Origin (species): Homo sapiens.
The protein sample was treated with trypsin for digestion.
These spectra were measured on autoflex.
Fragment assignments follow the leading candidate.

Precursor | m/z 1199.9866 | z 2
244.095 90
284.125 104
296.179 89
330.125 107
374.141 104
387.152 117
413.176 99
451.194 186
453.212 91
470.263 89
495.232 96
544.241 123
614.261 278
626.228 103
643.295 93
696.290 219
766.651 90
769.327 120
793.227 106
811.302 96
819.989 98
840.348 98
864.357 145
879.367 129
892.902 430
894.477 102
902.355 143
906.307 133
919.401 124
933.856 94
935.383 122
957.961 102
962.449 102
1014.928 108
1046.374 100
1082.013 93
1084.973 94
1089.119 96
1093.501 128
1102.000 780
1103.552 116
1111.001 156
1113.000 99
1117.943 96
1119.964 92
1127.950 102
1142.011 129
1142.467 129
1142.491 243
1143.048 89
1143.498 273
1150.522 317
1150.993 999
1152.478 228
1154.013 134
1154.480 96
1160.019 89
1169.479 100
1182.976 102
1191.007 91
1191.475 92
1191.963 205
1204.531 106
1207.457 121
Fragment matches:
y4	451.194
y5	614.261
y7	864.357
y8	935.383
b6	906.307
b2-17	296.179
precursor-98^2	1150.993
precursor-17^2	1191.475
Putative peptide: RRS(ph)S(ph)C(cam)VSLGETAASYYGSC(cam)K, probability 0.30 or RRSS(ph)C(cam)VS(ph)LGETAASYYGSC(cam)K, probability 0.15 or RRS(ph)SC(cam)VS(ph)LGETAASYYGSC(cam)K, probability 0.15 or RRSS(ph)C(cam)VSLGET(ph)AASYYGSC(cam)K, probability 0.10
The site of the modification is ambiguous.
Measured neutral mass: 2397.959 Da